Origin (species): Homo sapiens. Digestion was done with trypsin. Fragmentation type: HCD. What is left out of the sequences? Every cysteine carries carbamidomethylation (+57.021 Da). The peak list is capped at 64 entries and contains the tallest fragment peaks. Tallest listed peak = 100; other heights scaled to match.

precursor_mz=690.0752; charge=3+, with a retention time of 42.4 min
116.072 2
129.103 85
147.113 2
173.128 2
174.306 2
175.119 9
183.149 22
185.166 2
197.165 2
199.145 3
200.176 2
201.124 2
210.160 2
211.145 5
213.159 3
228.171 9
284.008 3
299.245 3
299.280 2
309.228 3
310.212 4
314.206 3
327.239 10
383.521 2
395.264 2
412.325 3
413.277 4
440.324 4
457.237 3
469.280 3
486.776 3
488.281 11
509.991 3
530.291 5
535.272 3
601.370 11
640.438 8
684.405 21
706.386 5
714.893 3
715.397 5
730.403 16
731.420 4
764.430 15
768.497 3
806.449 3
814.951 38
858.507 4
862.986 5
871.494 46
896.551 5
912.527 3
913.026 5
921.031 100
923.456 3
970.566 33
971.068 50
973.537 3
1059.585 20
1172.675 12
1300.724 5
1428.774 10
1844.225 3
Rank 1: KVVITVQQLSNKELAIER [99%]
Mods: none
Elemental formula: C91H162N26O28
Calculated monoisotopic mass: 2067.2052 Da
Precursor mass error: -0.7 ppm
Matched intensity: 78%
Neutral mass: 2067.204 Da
Order not shown by the fragments: A15-E17
Annotation: 921.031 [y16++], 971.068 [y17++ isotope], 871.494 [y15++], 814.951 [y14++], 970.566 [y17++], 684.405 [prec-NH3+++], 1059.585 [y9], 730.403 [y6], 764.430 [y13++], 1172.675 [y10], 601.370 [y5], 488.281 [y4], 1428.774 [y12], 327.239 [b3], 228.171 [b2], 175.119 [y1], 640.438 [b6], 862.986 [y15-NH3++], 715.397 [y12++ isotope], 530.291 [y9++], 706.386 [y12-NH3++], 211.145 [b2-NH3], 1300.724 [y11], 896.551 [b8], 913.026 [y16-NH3++ isotope], 413.277 [VVIT internal], 310.212 [b3-NH3], 440.324 [b4], 858.507 [y7], 912.527 [y16-NH3++], 314.206 [VIT internal], 714.893 [y12++], 213.159 [VI internal], 806.449 [y14-NH3++], 309.228 [b3-H2O], 768.497 [b7], 469.280 [VQQL internal], 199.145 [VV internal], 486.776 [y8++], 457.237 [TVQQ internal], 299.245 [a3], 412.325 [a4], 210.160 [b2-H2O], 200.176 [a2], 201.124 [TV internal], 185.166 [VI-CO internal], 173.128 [TV-CO internal]